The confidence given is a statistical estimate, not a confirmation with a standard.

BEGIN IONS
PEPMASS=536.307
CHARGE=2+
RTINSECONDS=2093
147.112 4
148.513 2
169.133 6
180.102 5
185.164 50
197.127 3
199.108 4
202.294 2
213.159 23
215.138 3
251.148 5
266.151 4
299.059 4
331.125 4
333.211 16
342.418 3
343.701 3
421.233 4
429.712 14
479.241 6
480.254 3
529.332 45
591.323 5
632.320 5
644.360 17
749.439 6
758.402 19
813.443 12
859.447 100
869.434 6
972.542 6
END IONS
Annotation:
ion	m/z
y1+	147.112
PV-CO internal	169.133
a2+	185.164
PV internal	197.127
b2+	213.159
LT internal	215.138
TND internal	331.125
y3+	333.211
y5+	529.332
y6+	644.360
y7+	758.402
y8+	859.447
Leading candidate: VLTNDPVSVK
Confidence: almost certain, 99%
Modified residues: none; Monoisotopic mass: 1070.5972 Da; Measured neutral mass: 1070.599 Da; Order not shown by the fragments: V1-L2, P6-V7, S8-V9

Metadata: The sample was sourced from Arabidopsis thaliana. Protease: trypsin.